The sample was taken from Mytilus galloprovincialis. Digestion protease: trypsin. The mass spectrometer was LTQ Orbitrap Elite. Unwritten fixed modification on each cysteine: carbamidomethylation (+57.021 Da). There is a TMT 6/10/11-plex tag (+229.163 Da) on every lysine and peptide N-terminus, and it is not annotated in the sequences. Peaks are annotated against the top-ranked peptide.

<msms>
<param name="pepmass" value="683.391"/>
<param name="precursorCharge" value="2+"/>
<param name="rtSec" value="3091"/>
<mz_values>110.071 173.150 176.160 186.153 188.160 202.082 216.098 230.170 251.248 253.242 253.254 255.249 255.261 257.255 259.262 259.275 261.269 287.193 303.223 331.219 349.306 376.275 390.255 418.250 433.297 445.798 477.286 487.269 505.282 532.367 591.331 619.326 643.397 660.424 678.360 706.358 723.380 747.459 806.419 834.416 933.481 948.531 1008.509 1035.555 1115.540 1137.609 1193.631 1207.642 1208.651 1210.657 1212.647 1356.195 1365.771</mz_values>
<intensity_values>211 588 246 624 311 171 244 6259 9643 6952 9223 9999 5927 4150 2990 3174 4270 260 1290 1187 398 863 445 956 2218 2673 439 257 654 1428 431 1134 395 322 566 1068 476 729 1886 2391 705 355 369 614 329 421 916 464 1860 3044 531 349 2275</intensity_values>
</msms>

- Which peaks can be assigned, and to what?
  376.28	y1 +K
433.30	y2 +G
532.37	y3 +V
660.42	y4 +Q
747.46	y5 +S
948.53	y7 +SN
1035.56	y8 +S
331.22	b1 +T
418.25	b2 +S
505.28	b3 +S
619.33	b4 +N
706.36	b5 +S
834.42	b6 +Q
933.48	b7 +V
643.40	y4-17
487.27	b3-18
303.22	a1
390.26	a2
477.29	a3
591.33	a4
678.36	a5
806.42	a6
1365.77	p
230.17	tag ion

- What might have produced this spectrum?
  * TSSNSQVGK, 99%

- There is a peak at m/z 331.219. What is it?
  What appears at m/z 331.219 is b1, namely the first residue (T), charge 1+.